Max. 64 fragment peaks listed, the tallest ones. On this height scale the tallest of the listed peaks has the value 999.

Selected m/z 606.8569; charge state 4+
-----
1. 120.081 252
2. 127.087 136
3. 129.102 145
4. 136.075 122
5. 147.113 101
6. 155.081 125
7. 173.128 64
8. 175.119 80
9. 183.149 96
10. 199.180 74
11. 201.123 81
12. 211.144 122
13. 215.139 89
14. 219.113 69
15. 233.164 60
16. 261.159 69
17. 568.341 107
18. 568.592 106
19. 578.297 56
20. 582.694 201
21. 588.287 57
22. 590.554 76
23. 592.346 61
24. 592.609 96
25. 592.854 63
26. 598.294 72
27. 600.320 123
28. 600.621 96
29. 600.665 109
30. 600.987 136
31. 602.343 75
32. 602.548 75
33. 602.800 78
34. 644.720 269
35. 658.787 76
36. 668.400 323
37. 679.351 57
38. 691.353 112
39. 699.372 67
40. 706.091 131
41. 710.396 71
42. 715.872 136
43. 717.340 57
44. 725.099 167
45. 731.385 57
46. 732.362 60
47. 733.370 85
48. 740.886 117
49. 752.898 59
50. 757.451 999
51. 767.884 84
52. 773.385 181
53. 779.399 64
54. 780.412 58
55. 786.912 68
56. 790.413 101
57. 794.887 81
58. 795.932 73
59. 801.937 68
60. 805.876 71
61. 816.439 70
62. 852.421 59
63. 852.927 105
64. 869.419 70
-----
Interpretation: GPPGLAWPPVHRTLLPPIRPPR (90%)
Monoisotopic mass: 2423.4066 Da
Precursor error: -3.3 ppm
Intensity explained: 37%
Order not shown by the fragments: G1-P2, P8-P21
Matched peaks: 175.119 -> y1 +R, 582.694 -> y15^3, 644.720 -> y16^3 +W, 668.400 -> y17^3 +A, 706.091 -> y18^3 +L, 725.099 -> y19^3 +G, 757.451 -> y20^3 +P, 568.341 -> y20^4, 155.081 -> b2 +GP, 679.351 -> b7, 127.087 -> a2, 568.592 -> y20^4 13C

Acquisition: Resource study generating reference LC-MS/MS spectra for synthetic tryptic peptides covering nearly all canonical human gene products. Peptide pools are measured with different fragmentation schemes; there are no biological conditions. Conditions of this sample: run type: standard. Fragmentation | HCD. No biological sample was used; the peptides were synthesised.